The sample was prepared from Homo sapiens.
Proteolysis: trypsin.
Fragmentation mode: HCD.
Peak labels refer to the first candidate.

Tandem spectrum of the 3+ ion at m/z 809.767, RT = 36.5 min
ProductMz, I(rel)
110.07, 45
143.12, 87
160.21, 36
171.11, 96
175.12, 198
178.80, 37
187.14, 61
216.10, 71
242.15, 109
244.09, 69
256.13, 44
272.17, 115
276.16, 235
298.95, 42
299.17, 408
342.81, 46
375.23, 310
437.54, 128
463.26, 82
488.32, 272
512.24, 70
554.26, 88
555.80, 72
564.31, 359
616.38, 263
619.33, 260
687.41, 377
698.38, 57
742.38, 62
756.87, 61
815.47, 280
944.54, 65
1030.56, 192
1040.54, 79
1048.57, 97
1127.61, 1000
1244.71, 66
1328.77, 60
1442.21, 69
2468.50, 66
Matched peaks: 175.12 = y1 +R; 276.16 = y2 +T; 375.23 = y3 +V; 488.32 = y4 +I; 616.38 = y5 +Q; 687.41 = y6 +A; 815.47 = y7 +Q; 1030.56 = y9 +SQ; 1127.61 = y10 +P; 564.31 = y10 2+; 171.11 = b2 +GL; 299.17 = b3 +Q; 698.38 = b7; 463.26 = y8-H2O 2+; 555.80 = y10-NH3 2+; 619.33 = y11-H2O 2+; 143.12 = a2; 216.10 = internal-SQ; 242.15 = internal-LQ; 512.24 = internal-PSQQA
Interpretation: GLQLGQTSTATIQPSQQAQIVTR selected as M+1
Posterior probability: 0.90
Next best: n/a
Modifications: none
Molecular formula: C102H176N32O36
Calculated monoisotopic mass: 2425.2925 Da
Protein's organism: Homo sapiens
Stretches of unproven order: G1-L2, L4-T7, S8-Q13, S15-Q16